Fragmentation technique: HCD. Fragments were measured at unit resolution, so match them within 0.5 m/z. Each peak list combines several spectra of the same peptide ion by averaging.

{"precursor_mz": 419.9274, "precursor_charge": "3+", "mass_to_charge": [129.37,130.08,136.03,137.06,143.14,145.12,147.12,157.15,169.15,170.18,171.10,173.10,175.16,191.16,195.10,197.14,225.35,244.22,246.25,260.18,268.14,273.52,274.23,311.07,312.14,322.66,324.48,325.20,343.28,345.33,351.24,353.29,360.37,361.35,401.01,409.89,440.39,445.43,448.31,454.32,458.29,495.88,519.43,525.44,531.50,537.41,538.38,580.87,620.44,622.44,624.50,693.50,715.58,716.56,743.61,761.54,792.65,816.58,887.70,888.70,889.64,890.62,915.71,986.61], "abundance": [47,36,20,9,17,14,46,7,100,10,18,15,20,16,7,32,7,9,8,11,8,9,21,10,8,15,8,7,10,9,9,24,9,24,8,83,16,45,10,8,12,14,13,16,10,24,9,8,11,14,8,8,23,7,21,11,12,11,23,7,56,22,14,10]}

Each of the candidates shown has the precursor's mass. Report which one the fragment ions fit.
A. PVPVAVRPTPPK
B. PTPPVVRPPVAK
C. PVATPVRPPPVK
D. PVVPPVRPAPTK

(C)
Matched b and y ions stand at 8 for A, 2 for B, 18 for C and 6 for D.

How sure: very high
Fragment annotation:
- 147.12: y(1)
- 246.25: y(2)
- 343.28: y(3)
- 440.39: y(4)
- 537.41: y(5)
- 693.50: y(6)
- 792.65: y(7)
- 889.64: y(8)
- 445.43: y(8)(2+)
- 495.88: y(9)(2+)
- 531.50: y(10)(2+)
- 580.87: y(11)(2+)
- 197.14: b(2)
- 268.14: b(3)
- 361.35: b(7)(2+)
- 409.89: b(8)(2+)
- 915.71: b(9)
- 458.29: b(9)(2+)
- 519.43: y(5)-18
- 351.24: b(4)-18
- 448.31: b(5)-18
- 274.23: b(6)-18(2+)
- 169.15: a(2)
- 538.38: y(5) isotope
- 890.62: y(8) isotope